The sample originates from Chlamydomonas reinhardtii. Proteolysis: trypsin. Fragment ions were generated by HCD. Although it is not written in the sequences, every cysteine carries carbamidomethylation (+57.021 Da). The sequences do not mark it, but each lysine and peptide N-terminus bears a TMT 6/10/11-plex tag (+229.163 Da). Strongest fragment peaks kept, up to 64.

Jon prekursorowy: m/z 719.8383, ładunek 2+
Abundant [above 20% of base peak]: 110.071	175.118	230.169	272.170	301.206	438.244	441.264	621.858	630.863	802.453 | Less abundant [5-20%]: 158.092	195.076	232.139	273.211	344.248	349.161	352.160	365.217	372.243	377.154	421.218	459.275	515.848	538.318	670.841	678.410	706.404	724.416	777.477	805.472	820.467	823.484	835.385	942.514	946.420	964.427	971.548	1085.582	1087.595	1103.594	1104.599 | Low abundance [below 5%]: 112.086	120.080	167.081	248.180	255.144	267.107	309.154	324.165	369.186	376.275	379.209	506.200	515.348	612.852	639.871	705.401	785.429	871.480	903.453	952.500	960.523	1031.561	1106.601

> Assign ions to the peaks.
112.09 is immonium R-17; 158.09 is y1-17; 175.12 is y1; 230.17 is cleaved tag; 255.14 is y2-17; 272.17 is y2; 273.21 is a1; 301.21 is b1; 344.25 is a2; 365.22 is int(PPAV); 372.24 is b2; 438.24 is y4-98; 441.26 is b3-98; 538.32 is b4-98; 670.84 is precursor-98^2; 705.40 is y7-98; 706.40 is b6-98; 802.45 is y8-98; 805.47 is b7-98; 903.45 is b7

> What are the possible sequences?
1) AAS[+79.9663]PPAVPS[+79.9663]PR (prob. 99%)